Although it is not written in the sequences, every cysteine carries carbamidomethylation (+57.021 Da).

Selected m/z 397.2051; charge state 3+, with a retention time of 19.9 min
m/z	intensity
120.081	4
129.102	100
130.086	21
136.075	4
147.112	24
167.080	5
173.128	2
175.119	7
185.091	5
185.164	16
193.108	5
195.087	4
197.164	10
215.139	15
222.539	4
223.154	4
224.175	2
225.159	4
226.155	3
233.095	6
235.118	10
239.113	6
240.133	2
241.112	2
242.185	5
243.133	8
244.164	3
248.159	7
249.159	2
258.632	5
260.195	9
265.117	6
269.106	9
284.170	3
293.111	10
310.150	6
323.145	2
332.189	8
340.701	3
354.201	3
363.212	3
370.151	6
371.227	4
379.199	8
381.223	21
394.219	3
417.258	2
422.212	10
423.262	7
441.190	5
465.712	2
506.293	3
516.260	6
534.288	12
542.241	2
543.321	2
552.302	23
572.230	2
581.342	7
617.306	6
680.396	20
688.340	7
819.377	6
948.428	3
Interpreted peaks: y1 at 147.11 | y2 at 248.16 | y3 at 379.20 | y4 at 516.26 | y4^2 at 258.63 | y5 at 617.31 | y6 at 688.34 | y7 at 819.38 | y8 at 948.43 | b2 at 242.19 | b3 at 371.23 | y1-18 at 129.10 | y1-17 at 130.09 | y8-18^2 at 465.71 | b2-18 at 224.18 | b2-17 at 225.16 | b3-17 at 354.20 | internal ATH at 310.15 | internal THM at 370.15 | internal MATH at 441.19
Peptide call: KLEMATHMTK
Estimated confidence: high
Modified residues: none; Chemical formula: C50H88N14O15S2; Monoisotopic mass: 1188.5995 Da; Error: -5.1 ppm; Backbone bonds with an ion: 8 of 9; From protein: Switch-associated protein 70 (Swap70, Q6A028); Protein positions: 523-532; Order taken from the database: K1-L2

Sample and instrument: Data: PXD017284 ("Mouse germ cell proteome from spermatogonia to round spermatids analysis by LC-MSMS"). Sample organism: Mus musculus. Sample details: material: male germ cells; fraction: fraction 4. Enzymatic digestion was performed using trypsin. Instrument and fragmentation method: Q Exactive HF, HCD.